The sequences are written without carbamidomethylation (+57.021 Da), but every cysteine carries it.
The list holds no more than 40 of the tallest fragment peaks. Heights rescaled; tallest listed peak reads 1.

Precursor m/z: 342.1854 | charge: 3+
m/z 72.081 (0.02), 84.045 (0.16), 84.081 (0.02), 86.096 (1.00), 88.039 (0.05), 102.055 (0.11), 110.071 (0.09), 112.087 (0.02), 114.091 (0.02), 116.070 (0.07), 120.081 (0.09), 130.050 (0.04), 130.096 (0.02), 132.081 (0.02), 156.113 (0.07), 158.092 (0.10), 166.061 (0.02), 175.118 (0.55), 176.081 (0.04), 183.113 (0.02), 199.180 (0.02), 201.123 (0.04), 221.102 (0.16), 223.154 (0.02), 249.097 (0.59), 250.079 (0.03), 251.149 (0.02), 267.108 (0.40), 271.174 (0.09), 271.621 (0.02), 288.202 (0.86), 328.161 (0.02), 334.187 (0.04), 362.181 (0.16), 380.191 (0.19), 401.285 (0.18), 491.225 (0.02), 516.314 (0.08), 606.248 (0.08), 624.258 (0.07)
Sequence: EHIEDLLR
Posterior probability: 0.99
Mods: none | Mass error: -0.5 ppm | Share of listed intensity explained: 86% | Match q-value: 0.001 | Precursor neutral mass: 1023.534 Da | Residues whose order the peaks leave open: E1-H2
Annotated peaks: 175.118 is y1+; 288.202 is y2+; 401.285 is y3+; 516.314 is y4+; 267.108 is b2+; 380.191 is b3+; 624.258 is b5+; 158.092 is y1-NH3+; 271.174 is y2-NH3+; 249.097 is b2-H2O+; 362.181 is b3-H2O+; 491.225 is b4-H2O+; 606.248 is b5-H2O+; 102.055 is a1+; 223.154 is internal HI-CO; 251.149 is internal HI; 84.045 is imm(E-H2O); 86.096 is imm(L/I); 88.039 is imm(D); 110.071 is imm(H); 112.087 is imm(R-NH3)

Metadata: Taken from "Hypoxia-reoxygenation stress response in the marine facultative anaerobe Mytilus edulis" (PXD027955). Taxon: Mytilus edulis. The sample: material: digestive gland mitochondria; extract: phosphoprotein enrichment; treatment: hypoxia-reoxygenation (10 min anoxia, 15 min reoxygenation). The enzyme used for digestion was trypsin. The mass spectrometer was Q Exactive.